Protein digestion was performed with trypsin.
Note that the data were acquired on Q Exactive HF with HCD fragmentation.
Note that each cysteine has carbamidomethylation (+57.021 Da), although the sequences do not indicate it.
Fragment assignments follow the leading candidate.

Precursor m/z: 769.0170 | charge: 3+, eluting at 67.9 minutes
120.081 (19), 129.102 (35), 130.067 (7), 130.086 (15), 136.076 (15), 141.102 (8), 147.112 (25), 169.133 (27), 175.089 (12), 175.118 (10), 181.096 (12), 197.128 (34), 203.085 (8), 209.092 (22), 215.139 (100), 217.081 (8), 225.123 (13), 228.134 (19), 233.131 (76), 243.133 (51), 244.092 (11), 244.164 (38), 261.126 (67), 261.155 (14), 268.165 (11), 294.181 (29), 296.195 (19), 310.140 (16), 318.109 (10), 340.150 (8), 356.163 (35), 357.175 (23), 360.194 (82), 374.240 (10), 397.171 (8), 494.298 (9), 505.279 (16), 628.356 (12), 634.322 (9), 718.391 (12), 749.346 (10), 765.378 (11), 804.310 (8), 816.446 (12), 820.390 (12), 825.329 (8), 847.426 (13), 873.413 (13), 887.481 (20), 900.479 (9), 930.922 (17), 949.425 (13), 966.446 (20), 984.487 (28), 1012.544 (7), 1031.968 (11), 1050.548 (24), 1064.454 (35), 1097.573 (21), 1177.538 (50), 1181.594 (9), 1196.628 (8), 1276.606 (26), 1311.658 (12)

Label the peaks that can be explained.
y1 = 147.112; y2 = 294.181; y4 = 494.298; y6 = 718.391; y7 = 847.426; y8 = 984.487; y9 = 1097.573; y10 = 1196.628; y11 = 1311.658; y13++ = 765.378; y15++ = 873.413; y16++ = 930.922; y17++ = 966.446; y18++ = 1031.968; b2 = 243.133; y1-H2O = 129.102; y1-NH3 = 130.086; b2-H2O = 225.123; b3-H2O = 356.163; a2 = 215.139; int MAD = 318.109; immonium F = 120.081

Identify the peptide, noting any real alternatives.
ELMADSESMDVLHESHSIFK [very strong]